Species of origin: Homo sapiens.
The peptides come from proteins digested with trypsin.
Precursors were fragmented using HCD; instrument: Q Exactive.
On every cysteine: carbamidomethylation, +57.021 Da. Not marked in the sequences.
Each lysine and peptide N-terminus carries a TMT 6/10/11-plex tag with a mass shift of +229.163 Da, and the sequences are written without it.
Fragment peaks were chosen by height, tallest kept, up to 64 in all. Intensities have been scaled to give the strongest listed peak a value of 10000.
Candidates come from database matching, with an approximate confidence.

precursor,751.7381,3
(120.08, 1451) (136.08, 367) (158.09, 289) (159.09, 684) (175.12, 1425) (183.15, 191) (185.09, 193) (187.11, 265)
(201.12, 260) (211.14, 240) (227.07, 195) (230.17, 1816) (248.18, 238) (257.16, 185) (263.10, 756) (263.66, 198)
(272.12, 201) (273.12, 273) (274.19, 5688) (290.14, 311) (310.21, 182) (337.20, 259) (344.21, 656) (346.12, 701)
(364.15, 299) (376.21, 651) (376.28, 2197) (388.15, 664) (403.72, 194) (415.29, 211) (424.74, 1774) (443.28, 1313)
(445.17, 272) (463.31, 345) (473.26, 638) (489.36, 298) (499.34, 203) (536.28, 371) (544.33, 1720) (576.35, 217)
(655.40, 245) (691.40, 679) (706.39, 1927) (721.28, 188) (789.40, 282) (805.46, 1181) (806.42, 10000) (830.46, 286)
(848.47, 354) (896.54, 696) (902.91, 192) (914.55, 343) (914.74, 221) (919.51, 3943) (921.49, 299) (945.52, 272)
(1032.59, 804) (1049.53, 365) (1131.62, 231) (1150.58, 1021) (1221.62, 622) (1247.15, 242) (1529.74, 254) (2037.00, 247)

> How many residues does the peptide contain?
It has 18 residues.

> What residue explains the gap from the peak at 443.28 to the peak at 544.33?
gap=101.05; residue=threonine (T); residue mass=101.05

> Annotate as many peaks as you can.
y1 +R 175.12 | y2 +V 274.19 | y4 +FD 536.28 | y6 +GI 706.39 | y7 +V 805.46 | y9 +ED 1049.53 | y10 +T 1150.58 | y11 +A 1221.62 | b1 +N 344.21 | b2 +V 443.28 | b3 +T 544.33 | b4 +F 691.40 | b5 +D 806.42 | b6 +I 919.51 | b7 +I 1032.59 | y1-NH3 158.09 | y2-NH3 257.16 | b5-NH3 789.40 | a2 415.29 | internal VT 201.12 | internal FD 263.10 | internal DVG 272.12 | internal TED 346.12 | internal TFD 364.15 | imm. F 120.08 | tag ion 230.17

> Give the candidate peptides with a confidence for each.
NVTFDIIATEDVGIFDVR
Est. probability: 0.99
Also possible: n/a

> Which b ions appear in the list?
b1, b2, b3, b4, b5, b6 and b7.

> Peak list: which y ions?
y1, y2, y4, y6, y7, y9, y10 and y11.

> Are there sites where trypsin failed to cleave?
No site was missed.